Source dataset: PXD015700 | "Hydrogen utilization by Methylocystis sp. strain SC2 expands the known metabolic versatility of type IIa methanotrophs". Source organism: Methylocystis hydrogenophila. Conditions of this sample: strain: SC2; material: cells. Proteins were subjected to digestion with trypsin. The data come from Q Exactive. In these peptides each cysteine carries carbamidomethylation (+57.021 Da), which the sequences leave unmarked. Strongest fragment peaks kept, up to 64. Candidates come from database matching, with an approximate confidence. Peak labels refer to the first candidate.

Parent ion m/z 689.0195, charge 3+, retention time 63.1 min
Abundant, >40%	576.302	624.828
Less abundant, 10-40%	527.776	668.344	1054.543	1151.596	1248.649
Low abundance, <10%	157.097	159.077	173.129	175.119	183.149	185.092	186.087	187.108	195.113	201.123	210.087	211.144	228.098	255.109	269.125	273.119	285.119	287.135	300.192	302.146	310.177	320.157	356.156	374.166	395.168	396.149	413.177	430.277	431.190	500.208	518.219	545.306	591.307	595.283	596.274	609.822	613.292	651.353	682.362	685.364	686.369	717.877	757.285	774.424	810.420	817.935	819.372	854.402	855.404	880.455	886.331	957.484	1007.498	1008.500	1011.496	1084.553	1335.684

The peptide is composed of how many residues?
Number of residues: 20.

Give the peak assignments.
internal-SP-CO 157.10, internal-TG 159.08, internal-SI-CO 173.13, y1 175.12, internal-SP 185.09, internal-GQ 186.09, internal-VS 187.11, internal-PP 195.11, internal-SI 201.12, b3-H2O 228.10, internal-GQS-H2O 255.11, internal-TGQ-H2O 269.13, internal-GQS 273.12, b4-H2O 285.12, internal-TGQ 287.14, internal-SIV 300.19, internal-STGQ 374.17, b5-H2O 413.18, y4 430.28, b5 431.19, b6-H2O 500.21, b6 518.22, y9++ 527.78, y5 545.31, y10++ 576.30, b7-H2O 613.29, y11++ 624.83, y12++ 668.34, y6 682.36, y13++ 717.88, y14++ 774.42, y7 810.42, y15++ 817.94, y8 957.48, y9 1054.54, y10 1151.60, y11 1248.65, y12 1335.68

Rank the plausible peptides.
GSTGQSIVSPPPFQHDLAAR (very high)

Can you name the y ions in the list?
y1, y4, y5, y6, y7, y8, y9, y10, y11, y12, y13, y14 and y15.

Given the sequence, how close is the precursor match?
The calculated value is m/z 689.0202, and the resulting error is -1.1 ppm.